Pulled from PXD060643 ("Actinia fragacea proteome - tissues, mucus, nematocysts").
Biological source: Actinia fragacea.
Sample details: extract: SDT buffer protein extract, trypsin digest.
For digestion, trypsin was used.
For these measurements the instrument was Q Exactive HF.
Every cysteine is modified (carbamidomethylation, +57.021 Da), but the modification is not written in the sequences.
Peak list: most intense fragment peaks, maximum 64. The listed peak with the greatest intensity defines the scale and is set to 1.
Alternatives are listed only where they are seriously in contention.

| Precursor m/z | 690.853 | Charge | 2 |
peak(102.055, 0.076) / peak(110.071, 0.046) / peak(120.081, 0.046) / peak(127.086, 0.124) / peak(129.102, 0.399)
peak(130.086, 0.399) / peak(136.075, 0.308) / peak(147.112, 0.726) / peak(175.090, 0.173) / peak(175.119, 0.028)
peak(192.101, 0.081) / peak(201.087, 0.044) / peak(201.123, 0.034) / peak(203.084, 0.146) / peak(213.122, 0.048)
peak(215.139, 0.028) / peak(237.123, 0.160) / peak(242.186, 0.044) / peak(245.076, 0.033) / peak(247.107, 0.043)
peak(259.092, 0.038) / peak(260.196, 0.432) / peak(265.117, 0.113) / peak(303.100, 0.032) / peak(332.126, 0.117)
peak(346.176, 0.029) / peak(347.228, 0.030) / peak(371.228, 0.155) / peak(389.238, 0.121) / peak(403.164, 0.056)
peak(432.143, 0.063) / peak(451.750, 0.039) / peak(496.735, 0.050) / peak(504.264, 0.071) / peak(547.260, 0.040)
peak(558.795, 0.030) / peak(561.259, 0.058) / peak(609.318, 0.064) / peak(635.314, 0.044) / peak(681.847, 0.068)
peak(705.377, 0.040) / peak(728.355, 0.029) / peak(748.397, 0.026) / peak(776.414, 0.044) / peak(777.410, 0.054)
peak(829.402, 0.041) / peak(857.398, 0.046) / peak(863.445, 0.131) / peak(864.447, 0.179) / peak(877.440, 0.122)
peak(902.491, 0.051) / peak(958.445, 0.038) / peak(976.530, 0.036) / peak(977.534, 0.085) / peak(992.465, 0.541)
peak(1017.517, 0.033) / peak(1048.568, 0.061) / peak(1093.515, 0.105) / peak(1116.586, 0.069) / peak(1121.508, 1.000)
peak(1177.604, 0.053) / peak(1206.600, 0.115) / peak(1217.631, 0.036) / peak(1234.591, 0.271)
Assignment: YTVDRLEDEIK
Confidence in the match: 99%
Alternative assignments: none
Calculated mass: 1379.6933 Da
Bonds covered: 10 of 10
Order not fixed by the main ion series: none
Assignments:
102.055  E immonium
129.102  y1-H2O
130.086  y1-NH3
136.075  Y immonium
147.112  y1
201.123  TV internal
237.123  a2
242.186  y2-H2O
245.076  ED internal
247.107  b2-H2O
260.196  y2
265.117  b2
346.176  b3-H2O
371.228  y3-H2O
389.238  y3
451.750  y7²⁺
496.735  b8²⁺
504.264  y4
558.795  y9²⁺
561.259  b9²⁺
609.318  y10²⁺
635.314  b5
681.847  prec-H2O²⁺
748.397  b6
877.440  b7
902.491  y7
992.465  b8
1017.517  y8
1093.515  a9
1116.586  y9
1121.508  b9
1206.600  a10
1217.631  y10
1234.591  b10